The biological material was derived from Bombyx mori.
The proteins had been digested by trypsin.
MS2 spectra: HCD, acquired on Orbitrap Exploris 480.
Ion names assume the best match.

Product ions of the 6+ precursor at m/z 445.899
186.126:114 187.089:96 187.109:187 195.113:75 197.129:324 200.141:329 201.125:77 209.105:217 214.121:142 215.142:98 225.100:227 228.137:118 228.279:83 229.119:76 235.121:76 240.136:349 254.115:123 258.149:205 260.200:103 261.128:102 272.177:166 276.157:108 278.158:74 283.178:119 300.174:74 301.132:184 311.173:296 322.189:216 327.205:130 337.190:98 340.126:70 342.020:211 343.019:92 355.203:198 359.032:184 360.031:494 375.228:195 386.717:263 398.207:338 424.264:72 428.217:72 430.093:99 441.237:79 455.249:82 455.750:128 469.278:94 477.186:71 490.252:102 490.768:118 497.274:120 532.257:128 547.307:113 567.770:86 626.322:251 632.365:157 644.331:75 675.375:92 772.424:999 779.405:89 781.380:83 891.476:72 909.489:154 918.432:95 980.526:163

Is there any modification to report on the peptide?
Yep: carbamidomethylation on K19.

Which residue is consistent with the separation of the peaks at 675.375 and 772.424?
The peaks are 97.049 apart, matching proline (P) with residue mass 97.053.

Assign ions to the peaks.
772.424 (y6+), 240.136 (b3-H2O+), 398.207 (internal PK[+57.0215]D), 311.173 (internal PVN), 386.717 (y6++), 626.322 (internal PK[+57.0215]DVE), 322.189 (internal LAH), 258.149 (b3+), 355.203 (b4+), 375.228 (y3+), 187.109 (b2+), 980.526 (y8+), 909.489 (y7+), 327.205 (a4+), 497.274 (internal PK[+57.0215]DV), 490.768 (y8++), 547.307 (y9++), 276.157 (y2+), 490.252 (y4+), 337.190 (b4-H2O+), 675.375 (y5+), 455.249 (y7++), 891.476 (y7-H2O+), 477.186 (internal HSHD), 340.126 (internal SHD)

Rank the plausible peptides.
1. VSAPVNLYHSHDAWLAHPK[+57.0215]DVEK	85%
2. something else	15%

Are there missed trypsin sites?
No site was missed.

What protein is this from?
Egg-specific protein (693022, Q17219), residues 490 to 512.